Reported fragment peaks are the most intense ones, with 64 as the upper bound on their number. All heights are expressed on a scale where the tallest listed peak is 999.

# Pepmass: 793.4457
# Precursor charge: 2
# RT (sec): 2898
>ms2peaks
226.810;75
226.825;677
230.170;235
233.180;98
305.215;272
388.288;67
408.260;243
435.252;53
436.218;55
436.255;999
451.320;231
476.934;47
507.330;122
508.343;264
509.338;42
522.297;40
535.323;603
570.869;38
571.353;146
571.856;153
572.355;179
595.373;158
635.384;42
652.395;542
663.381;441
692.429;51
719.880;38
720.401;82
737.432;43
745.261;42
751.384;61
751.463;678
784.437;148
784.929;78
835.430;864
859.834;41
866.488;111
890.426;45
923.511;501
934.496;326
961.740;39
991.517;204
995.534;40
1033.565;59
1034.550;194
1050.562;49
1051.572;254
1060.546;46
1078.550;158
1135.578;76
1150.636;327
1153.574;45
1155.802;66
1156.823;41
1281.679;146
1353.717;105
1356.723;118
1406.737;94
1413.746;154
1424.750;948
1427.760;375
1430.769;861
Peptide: [TMTpro]-MVQGDVGSGK[TMTpro], 99%
Modified residues: a TMTpro tag on the N-terminus and a TMTpro tag on K10
Molecular formula: C55[13C]14H118N14[15N]4O21S
Calculated mass: 1584.8791 Da
Mass error: -1.4 ppm
Share of listed intensity explained: 61%
Bonds covered: 9 of 9
Taxon: Bdellovibrio bacteriovorus
Observed mass: 1584.877 Da
Residues the ladder does not order: none
Matched peaks: cleaved tag 305.22; a1 408.26; b1 436.26; y1 451.32; a2 507.33; y2 508.34; b2 535.32; y3 595.37; a3 635.38; y4 652.40; b3 663.38; b4 720.40; y5 751.46; prec-H2O^2 784.44; prec-NH3^2 784.93; b5 835.43; y6 866.49; y7 923.51; b6 934.50; b7 991.52; y8-H2O 1033.57; y8-NH3 1034.55; a8 1050.56; y8 1051.57; b8-H2O 1060.55; b8 1078.55; b9 1135.58; y9 1150.64

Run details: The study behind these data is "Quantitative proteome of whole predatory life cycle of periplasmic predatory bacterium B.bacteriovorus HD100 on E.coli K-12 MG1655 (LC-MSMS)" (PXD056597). The biological source of the sample is Bdellovibrio bacteriovorus HD100. The sample: strain: HD100 and K-12 MG1655; material: cell pellet; genotype: wild type; medium: Ca/HEPES buffer. Digested with trypsin. Measurements were performed with Orbitrap Fusion Lumos as the instrument.